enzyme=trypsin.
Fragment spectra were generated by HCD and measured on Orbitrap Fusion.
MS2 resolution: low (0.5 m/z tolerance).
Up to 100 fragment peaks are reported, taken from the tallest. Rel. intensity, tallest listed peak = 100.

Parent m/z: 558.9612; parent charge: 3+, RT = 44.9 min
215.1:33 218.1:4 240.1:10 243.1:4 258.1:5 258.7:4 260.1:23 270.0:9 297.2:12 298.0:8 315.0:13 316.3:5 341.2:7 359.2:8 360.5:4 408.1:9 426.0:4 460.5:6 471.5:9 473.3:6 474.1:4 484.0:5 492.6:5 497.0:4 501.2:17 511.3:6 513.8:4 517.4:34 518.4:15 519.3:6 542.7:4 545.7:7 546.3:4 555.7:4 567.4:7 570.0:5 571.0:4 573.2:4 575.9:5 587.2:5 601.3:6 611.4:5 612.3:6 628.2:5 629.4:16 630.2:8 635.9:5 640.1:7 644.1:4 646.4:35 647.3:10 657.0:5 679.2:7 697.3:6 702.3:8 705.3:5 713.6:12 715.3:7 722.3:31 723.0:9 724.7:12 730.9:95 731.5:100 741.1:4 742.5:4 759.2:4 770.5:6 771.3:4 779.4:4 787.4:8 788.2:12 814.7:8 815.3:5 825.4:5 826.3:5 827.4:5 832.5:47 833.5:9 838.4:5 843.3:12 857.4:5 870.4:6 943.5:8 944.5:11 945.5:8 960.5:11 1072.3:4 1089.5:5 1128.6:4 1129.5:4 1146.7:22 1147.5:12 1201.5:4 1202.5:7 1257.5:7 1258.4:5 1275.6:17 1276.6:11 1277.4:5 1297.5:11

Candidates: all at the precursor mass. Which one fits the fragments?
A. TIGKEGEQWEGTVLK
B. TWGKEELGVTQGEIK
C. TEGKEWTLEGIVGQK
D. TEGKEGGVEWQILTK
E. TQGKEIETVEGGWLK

TIGKEGEQWEGTVLK, labeled A.

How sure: 99%
Peaks accounted for: 260.1: y2 | 359.2: y3 | 460.5: y4 | 517.4: y5 | 646.4: y6 | 832.5: y7 | 960.5: y8 | 1089.5: y9 | 1146.7: y10 | 1275.6: y11 | 702.3: y12^2+ | 730.9: y13^2+ | 787.4: y14^2+ | 215.1: b2 | 715.3: b7 | 843.3: b8 | 1128.6: y10-18 | 511.3: b5-18 | 825.4: b8-18 | 629.4: y6-17 or y11-18^2+ | 518.4: y5 isotope | 647.3: y6 isotope | 833.5: y7 isotope | 1147.5: y10 isotope | 1276.6: y11 isotope